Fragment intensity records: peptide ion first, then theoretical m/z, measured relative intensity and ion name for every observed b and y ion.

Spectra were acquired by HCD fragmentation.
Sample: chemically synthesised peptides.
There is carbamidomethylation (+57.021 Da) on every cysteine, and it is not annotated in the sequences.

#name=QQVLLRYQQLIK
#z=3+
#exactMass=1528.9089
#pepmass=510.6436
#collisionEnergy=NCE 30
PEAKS
#1 147.11|31 y(1)
#2 257.12|5 b(2)
#3 260.20|13 y(2)
#4 373.28|2 y(3)
#5 451.27|8 b(7)^2
#6 474.78|28 y(7)^2
#7 501.34|3 y(4)
#8 515.30|6 b(8)^2
#9 531.33|70 y(8)^2
#10 587.87|100 y(9)^2
#11 629.40|2 y(5)
#12 637.40|77 y(10)^2
#13 692.41|2 b(11)^2
#14 701.43|9 y(11)^2
#15 792.46|4 y(6)
#16 901.53|5 b(7)
$$$$

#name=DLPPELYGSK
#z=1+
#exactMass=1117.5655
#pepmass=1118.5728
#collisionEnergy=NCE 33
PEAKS
#1 147.11|2 y(1)
#2 229.12|6 b(2)
#3 234.14|3 y(2)
#4 291.17|8 y(3)
#5 326.17|4 b(3)
#6 454.23|18 y(4)
#7 552.27|6 b(5)
#8 567.31|17 y(5)
#9 665.35|7 b(6)
#10 696.36|2 y(6)
#11 793.41|21 y(7)
#12 828.41|4 b(7)
#13 885.44|2 b(8)
#14 890.46|100 y(8)
#15 1003.55|7 y(9)
$$$$

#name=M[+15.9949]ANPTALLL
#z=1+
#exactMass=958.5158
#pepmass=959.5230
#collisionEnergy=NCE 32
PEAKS
#1 219.08|100 b(2)
#2 245.19|7 y(2)
#3 333.12|97 b(3)
#4 429.31|1 y(4)
#5 430.18|5 b(4)
#6 531.22|14 b(5)
#7 602.26|33 b(6)
#8 627.41|25 y(6)
#9 715.34|43 b(7)
#10 828.43|10 b(8)
$$$$

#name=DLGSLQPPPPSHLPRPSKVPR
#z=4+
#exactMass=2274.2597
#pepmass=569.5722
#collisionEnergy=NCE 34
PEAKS
#1 167.12|7 y(4)^3
#2 175.12|5 y(1)
#3 186.12|2 y(3)^2
#4 229.12|30 b(2)
#5 272.17|3 y(2)
#6 286.14|13 b(3)
#7 373.17|14 b(4)
#8 396.24|1 y(10)^3
#9 457.61|11 y(12)^3
#10 468.79|8 y(8)^2
#11 486.26|5 b(5)
#12 489.96|61 y(13)^3
#13 522.31|62 y(14)^3
#14 525.33|4 y(9)^2
#15 554.66|80 y(15)^3
#16 593.86|5 y(10)^2
#17 614.31|5 b(6)
#18 637.38|6 y(11)^2
#19 683.42|4 y(6)
#20 685.90|49 y(12)^2
#21 734.43|100 y(13)^2
#22 782.96|78 y(14)^2
#23 831.48|82 y(15)^2
$$$$

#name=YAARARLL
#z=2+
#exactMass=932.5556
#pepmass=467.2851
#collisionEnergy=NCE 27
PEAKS
#1 132.10|26 y(1)
#2 235.11|76 b(2)
#3 245.19|19 y(2)
#4 306.14|10 b(3)
#5 314.72|3 y(5)^2
#6 345.20|100 b(6)^2
#7 350.23|8 y(6)^2
#8 385.75|13 y(7)^2
#9 401.29|8 y(3)
#10 401.74|19 b(7)^2
#11 462.25|19 b(4)
#12 472.32|48 y(4)
#13 689.38|3 b(6)
#14 699.46|3 y(6)
$$$$

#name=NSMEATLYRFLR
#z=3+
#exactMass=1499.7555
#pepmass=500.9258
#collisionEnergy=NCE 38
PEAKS
#1 175.12|38 y(1)
#2 202.08|14 b(2)
#3 288.20|4 y(2)
#4 296.19|2 y(4)^2
#5 333.12|3 b(3)
#6 377.72|7 y(5)^2
#7 434.26|11 y(6)^2
#8 435.27|13 y(3)
#9 484.79|24 y(7)^2
#10 520.31|78 y(8)^2
#11 584.83|100 y(9)^2
#12 591.37|1 y(4)
#13 650.35|47 y(10)^2
#14 693.86|24 y(11)^2
#15 754.44|2 y(5)
#16 867.52|1 y(6)
#17 968.57|2 y(7)
$$$$

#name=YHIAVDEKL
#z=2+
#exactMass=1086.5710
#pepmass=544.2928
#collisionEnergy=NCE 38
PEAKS
#1 132.10|2 y(1)
#2 260.20|15 y(2)
#3 301.13|100 b(2)
#4 350.18|6 b(6)^2
#5 389.24|6 y(3)
#6 414.21|32 b(3)
#7 462.76|2 y(8)^2
#8 485.25|11 b(4)
#9 504.27|5 y(4)
#10 584.32|4 b(5)
#11 603.33|2 y(5)
#12 674.37|9 y(6)
#13 699.35|5 b(6)
#14 787.46|5 y(7)
#15 828.39|1 b(7)
$$$$

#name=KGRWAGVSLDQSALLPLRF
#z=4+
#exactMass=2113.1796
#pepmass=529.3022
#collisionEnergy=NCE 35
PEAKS
#1 166.09|5 y(1)
#2 266.67|35 y(4)^2
#3 322.19|3 y(2)
#4 323.21|5 y(5)^2
#5 357.53|1 b(10)^3
#6 378.22|3 b(7)^2
#7 400.22|1 b(11)^3
#8 421.74|8 b(8)^2
#9 429.23|3 b(12)^3
#10 435.27|7 y(3)
#11 478.28|11 b(9)^2
#12 532.32|100 y(4)
#13 535.79|32 b(10)^2
#14 599.34|2 b(5)
#15 599.82|12 b(11)^2
#16 643.34|11 b(12)^2
#17 645.41|19 y(5)
#18 656.36|3 b(6)
#19 678.85|20 b(13)^2
#20 735.40|8 b(14)^2
#21 755.43|3 b(7)
#22 758.49|15 y(6)
#23 829.53|3 y(7)
#24 916.56|2 y(8)
$$$$

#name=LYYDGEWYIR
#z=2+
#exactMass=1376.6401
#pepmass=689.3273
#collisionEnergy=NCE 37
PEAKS
#1 175.12|33 y(1)
#2 277.15|24 b(2)
#3 288.20|10 y(2)
#4 451.27|14 y(3)
#5 637.35|40 y(4)
#6 766.39|8 y(5)
#7 823.41|100 y(6)
#8 938.44|65 y(7)
#9 1101.50|88 y(8)
#10 1264.56|18 y(9)
$$$$

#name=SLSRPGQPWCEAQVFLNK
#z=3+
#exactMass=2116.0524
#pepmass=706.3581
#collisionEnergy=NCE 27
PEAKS
#1 147.11|12 y(1)
#2 201.12|12 b(2)
#3 261.16|20 y(2)
#4 288.16|2 b(3)
#5 363.70|11 b(7)^2
#6 374.24|12 y(3)
#7 412.22|17 b(8)^2
#8 444.26|17 b(4)
#9 505.26|17 b(9)^2
#10 521.31|28 y(4)
#11 554.78|6 y(9)^2
#12 585.28|15 b(10)^2
#13 598.33|5 b(6)
#14 620.38|15 y(5)
#15 649.80|8 b(11)^2
#16 685.32|9 b(12)^2
#17 696.34|43 y(11)^2
#18 726.39|100 b(7)
#19 748.44|14 y(6)
#20 749.35|10 b(13)^2
#21 798.88|7 b(14)^2
#22 819.47|24 y(7)
#23 823.44|2 b(8)
#24 837.41|9 y(14)^2
#25 872.42|3 b(15)^2
#26 915.46|6 y(15)^2
#27 948.51|26 y(8)
#28 958.98|31 y(16)^2
#29 1009.52|15 b(9)
#30 1108.55|45 y(9)
#31 1169.55|2 b(10)
#32 1294.62|6 y(10)
#33 1298.59|3 b(11)
#34 1369.63|2 b(12)
#35 1391.68|7 y(11)
$$$$

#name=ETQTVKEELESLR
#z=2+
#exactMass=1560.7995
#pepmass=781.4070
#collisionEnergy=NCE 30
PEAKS
#1 175.12|13 y(1)
#2 231.10|2 b(2)
#3 288.20|2 y(2)
#4 359.16|7 b(3)
#5 375.24|19 y(3)
#6 460.20|15 b(4)
#7 502.27|9 y(8)^2
#8 504.28|8 y(4)
#9 559.27|3 b(5)
#10 602.33|9 y(10)^2
#11 617.36|11 y(5)
#12 666.36|24 y(11)^2
#13 716.89|29 y(12)^2
#14 746.40|23 y(6)
#15 875.45|51 y(7)
#16 945.45|6 b(8)
#17 1003.54|100 y(8)
#18 1102.61|30 y(9)
#19 1187.58|2 b(10)
#20 1203.66|27 y(10)
#21 1331.72|5 y(11)
$$$$

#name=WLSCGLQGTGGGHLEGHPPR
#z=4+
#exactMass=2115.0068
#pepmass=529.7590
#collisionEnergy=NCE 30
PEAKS
#1 175.12|5 y(1)
#2 185.12|2 y(3)^2
#3 272.17|46 y(2)
#4 282.16|4 y(5)^2
#5 300.17|13 b(2)
#6 369.22|52 y(3)
#7 371.86|5 y(11)^3
#8 387.20|3 b(3)
#9 403.22|2 y(7)^2
#10 405.54|5 y(12)^3
#11 424.55|3 y(13)^3
#12 471.75|6 y(8)^2
#13 500.26|5 y(9)^2
#14 506.28|4 y(4)
#15 528.77|11 y(10)^2
#16 547.23|2 b(4)
#17 557.28|50 y(11)^2
#18 563.30|13 y(5)
#19 577.28|6 y(17)^3
#20 604.25|20 b(5)
#21 606.29|4 y(18)^3
#22 607.80|25 y(12)^2
#23 636.32|100 y(13)^2
#24 692.35|43 y(6)
#25 700.34|22 y(14)^2
#26 717.34|10 b(6)
#27 756.89|5 y(15)^2
#28 785.40|21 y(16)^2
#29 805.43|9 y(7)
#30 942.49|2 y(8)
#31 1113.55|1 y(11)
$$$$

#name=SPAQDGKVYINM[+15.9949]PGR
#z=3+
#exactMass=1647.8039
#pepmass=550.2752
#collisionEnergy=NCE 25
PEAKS
#1 175.12|2 y(1)
#2 185.09|29 b(2)
#3 238.62|2 y(4)^2
#4 256.13|21 b(3)
#5 295.64|7 y(5)^2
#6 329.19|30 y(3)
#7 342.67|2 b(7)^2
#8 352.18|7 y(6)^2
#9 384.19|13 b(4)
#10 392.20|5 b(8)^2
#11 433.71|7 y(7)^2
#12 473.74|16 b(9)^2
#13 476.23|11 y(4)
#14 483.25|8 y(8)^2
#15 499.21|9 b(5)
#16 530.28|13 b(10)^2
#17 547.29|2 y(9)^2
#18 556.24|1 b(6)
#19 575.81|26 y(10)^2
#20 587.30|3 b(11)^2
#21 590.27|49 y(5)
#22 633.32|59 y(11)^2
#23 660.82|9 b(12)^2
#24 684.33|9 b(7)
#25 697.35|49 y(12)^2
#26 703.36|22 y(6)
#27 732.87|100 y(13)^2
#28 781.39|7 y(14)^2
#29 783.40|10 b(8)
#30 866.42|16 y(7)
#31 946.46|10 b(9)
#32 965.49|4 y(8)
#33 1059.55|1 b(10)
$$$$

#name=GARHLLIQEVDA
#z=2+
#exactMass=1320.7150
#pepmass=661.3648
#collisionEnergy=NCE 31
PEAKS
#1 205.08|17 y(2)
#2 285.17|5 b(3)
#3 304.15|5 y(3)
#4 324.70|10 b(6)^2
#5 381.24|12 b(7)^2
#6 422.23|6 b(4)
#7 433.19|2 y(4)
#8 445.27|46 b(8)^2
#9 509.79|100 b(9)^2
#10 535.31|16 b(5)
#11 559.33|13 b(10)^2
#12 561.25|4 y(5)
#13 616.84|19 b(11)^2
#14 648.39|35 b(6)
#15 761.48|46 b(7)
#16 889.54|19 b(8)
#17 1018.58|19 b(9)
#18 1117.65|4 b(10)
$$$$